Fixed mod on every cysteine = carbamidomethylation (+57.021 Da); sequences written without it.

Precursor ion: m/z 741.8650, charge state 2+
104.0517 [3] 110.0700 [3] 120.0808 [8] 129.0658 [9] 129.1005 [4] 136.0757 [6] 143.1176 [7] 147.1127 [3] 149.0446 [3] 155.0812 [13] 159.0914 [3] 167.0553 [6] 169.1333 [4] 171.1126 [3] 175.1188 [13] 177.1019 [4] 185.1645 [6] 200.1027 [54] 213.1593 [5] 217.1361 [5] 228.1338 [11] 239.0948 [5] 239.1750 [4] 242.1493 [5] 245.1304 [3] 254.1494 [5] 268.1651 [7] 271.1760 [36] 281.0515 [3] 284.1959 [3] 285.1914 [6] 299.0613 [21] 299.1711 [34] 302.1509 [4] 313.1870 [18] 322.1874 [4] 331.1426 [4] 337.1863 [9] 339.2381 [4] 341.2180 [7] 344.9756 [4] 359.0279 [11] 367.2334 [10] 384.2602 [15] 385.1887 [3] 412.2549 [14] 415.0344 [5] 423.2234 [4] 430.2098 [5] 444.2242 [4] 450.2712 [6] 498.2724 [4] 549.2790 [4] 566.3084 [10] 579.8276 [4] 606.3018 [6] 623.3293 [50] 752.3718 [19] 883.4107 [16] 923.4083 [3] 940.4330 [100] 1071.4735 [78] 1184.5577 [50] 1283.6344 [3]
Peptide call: AGAVLMGMEGPFFR
Conf.: 99%
Mods: none
Molecular formula: C67H103N17O17S2
Share of listed intensity explained: 76%
Bond coverage: 11 of 13
Protein match: Izumo sperm-egg fusion protein 2 (IZUMO2, Q6UXV1)
Order not fixed by the main ion series: A1-G2, P11-F12
Fragment assignments:
940.4330  y8
1071.4735  y9
200.1027  b3
1184.5577  y10
623.3293  y5
271.1760  a4
299.1711  b4
752.3718  y6
883.4107  y7
384.2602  a5
412.2549  b5
175.1188  y1
155.0812  GP internal
228.1338  GAV internal
566.3084  y4
129.0658  b2
120.0808  imm(F)
341.2180  GAVL internal
143.1176  AV-CO internal
606.3018  y5-NH3
185.1645  VL-CO internal
217.1361  LM-CO internal
213.1593  VL internal
322.1874  y2
302.1509  LMG internal
549.2790  y4-NH3
245.1304  LM internal
284.1959  AVL internal
104.0517  imm(M)
923.4083  y8-NH3
171.1126  AV internal
1283.6344  y11

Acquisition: The sample was prepared from Homo sapiens. Sample details: material: ejaculated spermatozoa. Proteins were subjected to digestion with trypsin. Fragmented using HCD.